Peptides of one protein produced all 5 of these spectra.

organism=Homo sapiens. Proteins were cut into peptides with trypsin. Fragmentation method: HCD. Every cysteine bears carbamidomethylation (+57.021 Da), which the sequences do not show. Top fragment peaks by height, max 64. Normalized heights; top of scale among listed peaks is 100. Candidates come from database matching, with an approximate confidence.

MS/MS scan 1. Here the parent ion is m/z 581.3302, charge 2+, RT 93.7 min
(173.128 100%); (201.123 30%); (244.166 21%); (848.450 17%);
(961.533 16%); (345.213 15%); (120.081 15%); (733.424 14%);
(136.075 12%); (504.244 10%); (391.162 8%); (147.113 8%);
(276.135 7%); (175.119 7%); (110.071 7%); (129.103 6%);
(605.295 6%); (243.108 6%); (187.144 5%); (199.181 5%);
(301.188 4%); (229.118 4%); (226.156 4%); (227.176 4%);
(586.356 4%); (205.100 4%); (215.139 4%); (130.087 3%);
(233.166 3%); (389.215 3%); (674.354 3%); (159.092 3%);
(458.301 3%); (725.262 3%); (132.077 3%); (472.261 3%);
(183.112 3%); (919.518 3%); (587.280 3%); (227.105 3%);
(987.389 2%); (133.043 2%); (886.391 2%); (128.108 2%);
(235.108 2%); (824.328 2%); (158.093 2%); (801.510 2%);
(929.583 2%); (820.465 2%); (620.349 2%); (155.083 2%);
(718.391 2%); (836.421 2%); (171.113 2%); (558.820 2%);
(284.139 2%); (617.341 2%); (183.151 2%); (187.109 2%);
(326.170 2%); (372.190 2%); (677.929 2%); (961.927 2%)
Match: SLLDFQITPK [confident, 99%]
Peak identities:
- imm F, 120.081
- y1-18, 129.103
- y1-17, 130.087
- y1, 147.113
- a2, 173.128
- b2-18, 183.112
- int IT-28, 187.144
- int LL-28, 199.181
- b2, 201.123
- int IT, 215.139
- y2-18, 226.156
- int LL, 227.176
- int LD, 229.118
- y2, 244.166
- int FQ, 276.135
- y3, 345.213
- int FQI, 389.215
- int DFQ, 391.162
- y4, 458.301
- y8-18^2+, 472.261
- int LDFQ, 504.244
- y5, 586.356
- y6, 733.424
- y7, 848.450
- y8, 961.533

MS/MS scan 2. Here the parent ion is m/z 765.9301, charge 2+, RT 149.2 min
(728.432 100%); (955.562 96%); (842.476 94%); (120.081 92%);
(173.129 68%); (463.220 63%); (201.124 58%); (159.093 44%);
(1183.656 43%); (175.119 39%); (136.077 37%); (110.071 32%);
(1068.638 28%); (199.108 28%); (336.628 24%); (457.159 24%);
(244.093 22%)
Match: SLFDIINPEIITR [confident, 99%]
Peak identities:
- imm F, 120.081
- a2, 173.129
- y1, 175.119
- b2, 201.124
- b4, 463.220
- y6, 728.432
- y7, 842.476
- y8, 955.562
- y9, 1068.638

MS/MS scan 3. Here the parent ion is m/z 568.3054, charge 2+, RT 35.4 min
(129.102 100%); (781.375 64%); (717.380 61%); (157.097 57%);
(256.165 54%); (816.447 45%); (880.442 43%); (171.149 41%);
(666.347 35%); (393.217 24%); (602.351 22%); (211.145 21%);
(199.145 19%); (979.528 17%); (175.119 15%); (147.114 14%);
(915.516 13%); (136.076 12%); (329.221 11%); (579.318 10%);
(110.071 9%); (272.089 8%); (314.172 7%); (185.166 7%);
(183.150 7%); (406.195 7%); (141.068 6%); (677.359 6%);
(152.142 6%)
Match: GVVVN(+0.98)SSVM(+15.99)VK [confident, 99%]
Peak identities:
- a2, 129.102
- y1, 147.114
- b2, 157.097
- int VV-28, 171.149
- int VV, 199.145
- b3, 256.165
- int VVN(+0.98), 314.172
- y3-64, 329.221
- y3, 393.217
- y5, 579.318
- y6-64, 602.351
- y6, 666.347
- y7-64, 717.380
- y7, 781.375
- y8-64, 816.447
- y8, 880.442
- y9-64, 915.516
- y9, 979.528

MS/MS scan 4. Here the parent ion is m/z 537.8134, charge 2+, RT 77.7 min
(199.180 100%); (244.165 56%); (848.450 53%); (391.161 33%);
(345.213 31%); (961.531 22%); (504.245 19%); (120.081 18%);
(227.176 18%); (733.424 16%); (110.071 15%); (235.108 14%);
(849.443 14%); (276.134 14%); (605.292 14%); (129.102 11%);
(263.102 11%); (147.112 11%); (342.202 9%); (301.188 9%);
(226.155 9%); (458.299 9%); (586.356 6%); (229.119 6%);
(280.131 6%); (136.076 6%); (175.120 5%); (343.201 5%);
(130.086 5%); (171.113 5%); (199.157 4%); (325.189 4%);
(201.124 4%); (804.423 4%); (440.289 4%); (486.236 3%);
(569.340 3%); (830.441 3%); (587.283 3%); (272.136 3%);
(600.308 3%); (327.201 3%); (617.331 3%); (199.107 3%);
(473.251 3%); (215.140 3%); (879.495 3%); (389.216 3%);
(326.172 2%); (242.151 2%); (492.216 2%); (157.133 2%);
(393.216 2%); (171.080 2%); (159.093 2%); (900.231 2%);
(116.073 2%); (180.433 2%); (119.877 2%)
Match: LLDFQITPK [confident, 99%]
Peak identities:
- imm F, 120.081
- y1-18, 129.102
- y1-17, 130.086
- y1, 147.112
- int TP-28, 171.113
- int TP, 199.107
- a2, 199.180
- int LD-28, 201.124
- int IT, 215.140
- y2-18, 226.155
- b2, 227.176
- int LD, 229.119
- int DF-28, 235.108
- int QI, 242.151
- y2, 244.165
- int DF, 263.102
- int FQ, 276.134
- y3-18, 327.201
- b3, 342.202
- y3, 345.213
- int FQI, 389.216
- int DFQ, 391.161
- y4-18, 440.289
- y4, 458.299
- int LDFQ, 504.245
- y5, 586.356
- b5-17, 600.308
- b5, 617.331
- y6, 733.424
- y7-18, 830.441
- y7, 848.450
- y8, 961.531

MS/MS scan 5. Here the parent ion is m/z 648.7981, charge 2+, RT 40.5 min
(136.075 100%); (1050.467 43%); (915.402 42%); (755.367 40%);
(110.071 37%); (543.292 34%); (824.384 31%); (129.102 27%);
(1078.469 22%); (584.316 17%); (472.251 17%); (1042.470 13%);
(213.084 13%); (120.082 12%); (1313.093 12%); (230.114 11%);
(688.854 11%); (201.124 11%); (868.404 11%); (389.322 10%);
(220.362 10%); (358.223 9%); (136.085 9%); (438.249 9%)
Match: VRTDAPDCYLS [confident, 99%]
Peak identities:
- imm Y, 136.075
- y2-18, 201.124
- b4, 472.251
- b5, 543.292
- b7, 755.367
- b8, 915.402
- a9, 1050.467
- b9, 1078.469

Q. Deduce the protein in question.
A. Cholesteryl ester transfer protein (CETP, P11597).

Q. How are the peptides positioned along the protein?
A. VRTDAPDCYLS (153-163), GVVVNSSVMVK (354-364), SLLDFQITPK (400-409), LLDFQITPK (401-409), SLFDIINPEIITR (456-468).

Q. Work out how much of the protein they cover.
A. The sequence coverage is 45 of 493 residues, equal to 9%.